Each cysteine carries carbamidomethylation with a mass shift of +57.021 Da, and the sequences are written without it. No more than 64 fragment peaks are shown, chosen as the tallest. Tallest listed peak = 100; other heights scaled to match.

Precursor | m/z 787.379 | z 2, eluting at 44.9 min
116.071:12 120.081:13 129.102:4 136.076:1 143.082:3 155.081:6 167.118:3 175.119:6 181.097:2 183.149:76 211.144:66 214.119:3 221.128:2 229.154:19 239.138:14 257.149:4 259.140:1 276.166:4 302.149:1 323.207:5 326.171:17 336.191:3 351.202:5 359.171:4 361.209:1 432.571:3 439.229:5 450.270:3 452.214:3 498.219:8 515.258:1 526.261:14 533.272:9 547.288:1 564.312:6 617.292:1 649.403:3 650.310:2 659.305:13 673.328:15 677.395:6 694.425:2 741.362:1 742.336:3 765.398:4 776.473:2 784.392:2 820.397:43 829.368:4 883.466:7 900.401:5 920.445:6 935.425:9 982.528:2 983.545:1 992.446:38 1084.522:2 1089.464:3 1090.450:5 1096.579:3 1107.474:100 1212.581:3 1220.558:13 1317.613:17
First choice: (+42.01)-TIPIDGDFFSYTR (very strong)
Modifications: acetylation on the N-terminus
Molecular formula: C73H104N16O23
Calculated monoisotopic mass: 1572.7460 Da
Bond coverage: 11 of 12
Protein: Aldehyde dehydrogenase, mitochondrial (ALDH2, P05091)
Location: 160-172
Protein's organism: Homo sapiens
Observed mass: 1572.743 Da
Residues the ladder does not order: T1-I2
Peak identities: a(1) at 116.07; immonium F at 120.08; immonium Y at 136.08; y(1) at 175.12; internal IP-28 at 183.15; internal IP at 211.14; a(2) at 229.15; b(2)-18 at 239.14; b(2) at 257.15; y(2)-17 at 259.14; y(2) at 276.17; internal PID at 326.17; b(3)-18 at 336.19; y(3) at 439.23; internal PIDGD at 498.22; y(4) at 526.26; y(11)^2 at 659.31; y(5) at 673.33; y(6) at 820.40; y(7) at 935.43; y(8) at 992.45; y(9)-18 at 1089.46; y(9)-17 at 1090.45; y(9) at 1107.47; y(10) at 1220.56; y(11) at 1317.61

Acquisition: Species of origin: Homo sapiens. The proteins were cleaved with trypsin. Fragmentation was carried out by HCD.